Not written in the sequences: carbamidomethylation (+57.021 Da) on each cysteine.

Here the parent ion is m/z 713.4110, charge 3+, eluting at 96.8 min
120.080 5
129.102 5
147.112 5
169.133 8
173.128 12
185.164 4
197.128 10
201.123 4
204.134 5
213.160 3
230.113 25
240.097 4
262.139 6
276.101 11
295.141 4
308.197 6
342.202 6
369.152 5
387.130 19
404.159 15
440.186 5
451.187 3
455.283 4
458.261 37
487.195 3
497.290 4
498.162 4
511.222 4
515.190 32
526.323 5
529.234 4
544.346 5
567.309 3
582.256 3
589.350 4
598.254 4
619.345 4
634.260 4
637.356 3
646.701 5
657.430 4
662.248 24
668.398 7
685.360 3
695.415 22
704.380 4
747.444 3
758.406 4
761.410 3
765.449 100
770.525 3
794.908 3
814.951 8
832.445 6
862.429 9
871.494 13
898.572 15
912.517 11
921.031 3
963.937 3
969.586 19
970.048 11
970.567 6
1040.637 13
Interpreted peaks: 129.102 = y1-H2O, 147.112 = y1, 173.128 = a2, 201.123 = b2, 204.134 = y2, 342.202 = int DLI, 455.283 = int VILE, 646.701 = y19^3+, 758.406 = y15^2+, 761.410 = y8, 765.449 = b15-H2O^2+, 814.951 = y16^2+, 832.445 = y9, 871.494 = y17^2+, 912.517 = y18-NH3^2+, 921.031 = y18^2+
Call: SIPVILEGRDLIAVAQTGTGK (fairly confident, 90%)
PTMs: none | Elemental formula: C94H164N26O30 | Calculated monoisotopic mass: 2137.2107 Da | Precursor mass error: +0.2 ppm | Matched intensity: 32% | Cleavages seen: 9 of 20 | Stretches of unproven order: S1-I2, E7-I12, V14-T19

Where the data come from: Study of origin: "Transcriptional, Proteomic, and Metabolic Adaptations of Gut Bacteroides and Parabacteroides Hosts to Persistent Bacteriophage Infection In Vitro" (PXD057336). Enzyme: trypsin. Instrument used: Orbitrap Exploris 480. Fragmentation used: HCD.